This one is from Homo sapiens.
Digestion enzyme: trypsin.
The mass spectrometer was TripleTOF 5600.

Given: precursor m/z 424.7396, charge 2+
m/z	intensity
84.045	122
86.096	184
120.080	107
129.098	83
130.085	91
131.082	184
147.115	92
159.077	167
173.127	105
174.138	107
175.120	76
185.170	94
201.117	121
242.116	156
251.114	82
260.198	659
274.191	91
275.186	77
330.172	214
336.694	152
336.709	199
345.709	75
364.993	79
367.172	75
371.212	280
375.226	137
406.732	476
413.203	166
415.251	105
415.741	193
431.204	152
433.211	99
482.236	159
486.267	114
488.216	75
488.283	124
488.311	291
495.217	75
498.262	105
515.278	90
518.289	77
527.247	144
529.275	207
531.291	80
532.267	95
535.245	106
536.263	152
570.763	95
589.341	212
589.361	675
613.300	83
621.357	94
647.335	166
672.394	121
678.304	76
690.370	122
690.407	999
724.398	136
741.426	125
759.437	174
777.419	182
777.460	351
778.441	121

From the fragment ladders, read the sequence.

The 2+ precursor at m/z 424.7396 corresponds to a neutral mass of 847.465 Da.

Series: y; read from: C-terminus; start: water plus a proton (19.018):
y1 147.115: +128.097 = K
y2 260.198: +113.083 = L/I
y3 375.226: +115.028 = D
y4 488.311: +113.085 = L/I
y5 589.361: +101.050 = T
y6 690.407: +101.046 = T
Delta (MH+ - last y): 158.06 = possibly A + S, or G + T (order not shown)

Together the steps give [158.06]TTLDLK, with each open stretch written as its mass. L = Leu or Ile.

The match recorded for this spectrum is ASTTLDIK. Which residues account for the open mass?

AS weighs 158.069, for the gap of 158.06.
The whole peptide comes to 847.465 Da, against 847.465 measured.

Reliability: 0.99
Marked peaks: 86.096 (immonium L/I); 130.085 (y1-NH3); 131.082 (a2); 147.115 (y1); 159.077 (b2); 242.116 (b3-H2O); 260.198 (y2); 345.709 (y6++); 375.226 (y3); 415.741 (parent-H2O++); 488.311 (y4); 589.361 (y5); 672.394 (y6-H2O); 690.407 (y6)